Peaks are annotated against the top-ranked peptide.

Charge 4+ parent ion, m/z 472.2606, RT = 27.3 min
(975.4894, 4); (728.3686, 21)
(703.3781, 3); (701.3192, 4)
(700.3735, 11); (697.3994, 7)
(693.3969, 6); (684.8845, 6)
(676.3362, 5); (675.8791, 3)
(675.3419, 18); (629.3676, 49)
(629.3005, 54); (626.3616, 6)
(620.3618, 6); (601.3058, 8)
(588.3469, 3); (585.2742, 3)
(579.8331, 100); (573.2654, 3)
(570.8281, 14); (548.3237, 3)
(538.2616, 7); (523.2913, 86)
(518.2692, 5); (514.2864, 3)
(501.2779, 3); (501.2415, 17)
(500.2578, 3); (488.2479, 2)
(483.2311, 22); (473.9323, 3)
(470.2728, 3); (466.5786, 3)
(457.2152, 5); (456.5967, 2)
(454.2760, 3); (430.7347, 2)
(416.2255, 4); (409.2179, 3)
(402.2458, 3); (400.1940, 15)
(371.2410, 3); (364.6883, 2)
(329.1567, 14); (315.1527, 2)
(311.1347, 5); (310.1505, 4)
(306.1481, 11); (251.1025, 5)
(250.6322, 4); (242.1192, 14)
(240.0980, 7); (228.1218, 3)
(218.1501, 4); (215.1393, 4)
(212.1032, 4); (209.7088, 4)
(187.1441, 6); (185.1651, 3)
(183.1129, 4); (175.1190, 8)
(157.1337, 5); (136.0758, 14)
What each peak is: 175.12 y1 +R | 675.34 y7 | 416.23 y8++ +R | 523.29 y10++ +TL | 579.83 y11++ +L | 629.37 y12++ +V | 693.40 y13++ +Q | 329.16 b3 +RGD | 400.19 b4 +A | 501.24 b5 +T | 629.30 b6 +Q | 315.15 b6++ | 728.37 b7 +V | 364.69 b7++ | 514.29 y10-H2O++ | 570.83 y11-H2O++ | 620.36 y12-H2O++ | 684.88 y13-NH3++ | 483.23 b5-H2O | 242.12 b5-H2O++ | 306.15 b6-H2O++ | 601.31 a6 | 700.37 a7 | 187.14 int LT-CO | 215.14 int LT | 371.24 int TLR
Top hit: RGDATQVLTLRPGATSSR
Confidence: 99%
Molecular formula: C77H136N28O27
Precursor mass error: +0.2 ppm
Bonds covered: 9 of 17
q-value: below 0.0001
From protein: Probable periplasmic serine endoprotease DegP-like (H16_A2560, Q0K8M8)
Protein positions: 477-494
Taxon: Cupriavidus necator
Neutral mass: 1885.013 Da
Order not shown by the fragments: R1-D3, T9-L10, P12-S17

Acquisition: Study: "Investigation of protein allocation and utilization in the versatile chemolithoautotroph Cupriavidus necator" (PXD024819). Taxon: Cupriavidus necator H16. The sample: strain: H16 (DSM 428); genome: GCA_000009285.2; material: whole cells; setting: chemostat steady state; medium: minimal medium, ammonium limitation (fructose carbon source); dilution rate: 0.20 per hour. Digestion was done with trypsin. The spectra come from Q Exactive HF, and fragmentation was by HCD.